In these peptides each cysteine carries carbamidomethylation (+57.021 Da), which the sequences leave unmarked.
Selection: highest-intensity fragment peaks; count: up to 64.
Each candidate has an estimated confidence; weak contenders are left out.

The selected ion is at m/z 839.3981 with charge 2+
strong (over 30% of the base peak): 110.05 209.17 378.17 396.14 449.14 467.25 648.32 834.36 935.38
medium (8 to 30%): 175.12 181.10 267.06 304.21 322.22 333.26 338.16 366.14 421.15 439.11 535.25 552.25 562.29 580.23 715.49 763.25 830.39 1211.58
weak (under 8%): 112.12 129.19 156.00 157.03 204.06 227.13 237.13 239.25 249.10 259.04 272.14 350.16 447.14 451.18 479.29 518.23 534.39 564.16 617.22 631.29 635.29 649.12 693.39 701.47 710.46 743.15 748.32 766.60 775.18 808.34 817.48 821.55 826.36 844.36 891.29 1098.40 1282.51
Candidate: EEHAIYTADLAMGTR
Assignment confidence: 0.99
Other contenders: none found
Mods: none; Chemical formula: C71H112N20O25S; Calculated monoisotopic mass: 1676.7828 Da; Bond coverage: 11 of 14; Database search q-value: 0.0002; Neutral mass: 1676.782 Da; Order taken from the database: A11-M12, G13-T14
Labelled peaks: 396.14: b3; 378.17: b3-H2O; 467.25: b4; 110.05: immonium H; 648.32: y6; 449.14: b4-H2O; 935.38: y9; 834.36: y8; 580.23: b5; 763.25: y7; 439.11: a4; 535.25: y5; 830.39: p-H2O^2; 1211.58: y11; 552.25: a5; 333.26: y3; 175.12: y1; 562.29: b5-H2O; 447.14: y4-NH3; 1282.51: y12; 710.46: y13^2; 1098.40: y10; 631.29: y6-NH3; 259.04: b2; 518.23: y5-NH3; 649.12: y6+i; 844.36: b7; 826.36: b7-H2O

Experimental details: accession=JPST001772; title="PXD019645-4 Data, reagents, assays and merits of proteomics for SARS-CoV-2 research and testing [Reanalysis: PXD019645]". The enzyme used for digestion was trypsin. These spectra were measured on Orbitrap Fusion Lumos. MS2 resolution: low (0.5 m/z tolerance).